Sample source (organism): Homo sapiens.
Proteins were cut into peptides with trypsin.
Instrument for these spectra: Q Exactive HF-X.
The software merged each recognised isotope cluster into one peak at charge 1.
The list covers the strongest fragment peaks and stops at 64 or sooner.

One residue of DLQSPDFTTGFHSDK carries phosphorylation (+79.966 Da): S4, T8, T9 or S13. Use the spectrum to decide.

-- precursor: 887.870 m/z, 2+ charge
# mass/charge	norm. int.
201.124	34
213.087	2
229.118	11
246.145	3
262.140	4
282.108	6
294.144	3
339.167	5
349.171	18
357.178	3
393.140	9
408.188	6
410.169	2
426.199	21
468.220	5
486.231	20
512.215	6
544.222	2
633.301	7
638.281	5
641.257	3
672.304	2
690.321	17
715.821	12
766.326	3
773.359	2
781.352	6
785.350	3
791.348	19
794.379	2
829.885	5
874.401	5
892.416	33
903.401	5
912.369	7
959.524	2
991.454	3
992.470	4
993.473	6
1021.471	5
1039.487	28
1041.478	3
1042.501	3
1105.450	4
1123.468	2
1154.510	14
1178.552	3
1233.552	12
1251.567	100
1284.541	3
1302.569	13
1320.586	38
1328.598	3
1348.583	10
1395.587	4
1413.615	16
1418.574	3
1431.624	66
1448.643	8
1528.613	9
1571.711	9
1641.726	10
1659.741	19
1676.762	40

The signal assigned to y8+ at 892.416, y9+ at 1039.487 and y11+ at 1251.567 is compatible with S4 and not with T8. Placement on S4 fits y8+ at 892.416, y9+ at 1039.487 and y11+ at 1251.567; placement on T9 does not. Putting the modification on S4 matches y8+ at 892.416, y9+ at 1039.487 and y11+ at 1251.567; putting it on S13 does not. S4 is the modified position, so the peptide reads DLQS(+79.97)PDFTTGFHSDK.

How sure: 99%
Assigned peaks: a2+ = 201.12 | internal PD = 213.09 | b2+ = 229.12 | y2+ = 262.14 | b3-H2O+ = 339.17 | y3+ = 349.17 | b3+ = 357.18 | b4-H3PO4+ = 426.20 | y4-H2O+ = 468.22 | y4+ = 486.23 | y5+ = 633.30 | b6-H3PO4+ = 638.28 | y6-H2O+ = 672.30 | y6+ = 690.32 | y7-H2O+ = 773.36 | b7-H3PO4+ = 785.35 | y8-H2O+ = 874.40 | y8+ = 892.42 | y9-H2O+ = 1021.47 | y9+ = 1039.49 | y10+ = 1154.51 | y11-H2O+ = 1233.55 | y11+ = 1251.57 | y12-H3PO4+ = 1320.59 | b12-H3PO4+ = 1328.60 | y12+ = 1418.57 | y13-H3PO4+ = 1448.64 | y13-H2O+ = 1528.61